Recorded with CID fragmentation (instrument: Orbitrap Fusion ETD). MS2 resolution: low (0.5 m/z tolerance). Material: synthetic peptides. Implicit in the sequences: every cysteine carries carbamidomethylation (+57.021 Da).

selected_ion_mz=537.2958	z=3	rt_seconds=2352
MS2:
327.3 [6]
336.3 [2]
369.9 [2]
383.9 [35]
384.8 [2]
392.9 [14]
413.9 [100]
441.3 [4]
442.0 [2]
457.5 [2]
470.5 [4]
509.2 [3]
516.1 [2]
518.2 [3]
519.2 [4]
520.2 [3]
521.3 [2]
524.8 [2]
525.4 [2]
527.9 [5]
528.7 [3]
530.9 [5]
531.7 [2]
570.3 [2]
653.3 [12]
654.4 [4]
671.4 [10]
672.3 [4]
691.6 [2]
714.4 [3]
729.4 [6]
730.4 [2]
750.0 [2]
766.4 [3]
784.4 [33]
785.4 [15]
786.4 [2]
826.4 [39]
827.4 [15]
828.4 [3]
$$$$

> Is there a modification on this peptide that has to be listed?
Modifications to report: none.

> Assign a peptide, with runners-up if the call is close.
HYGVITLPPNLTER (0.99)

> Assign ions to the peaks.
y4 (518.2) | y6 (729.4) | y7 (826.4) | y7^2 (413.9) | y8^2 (470.5) | b5 (570.3) | b6 (671.4) | b6^2 (336.3) | b7 (784.4) | b7^2 (392.9) | b8^2 (441.3) | b6-H2O (653.3) | b7-H2O (766.4) | b7-H2O^2 (383.9) | b6-H2O+i (654.4) | b6+i (672.3) | y6+i (730.4) | b7+i (785.4) | y7+i (827.4)

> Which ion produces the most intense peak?
The m/z 413.9 peak is y7^2, meaning the last 7 residues (PPNLTER), charge 2+.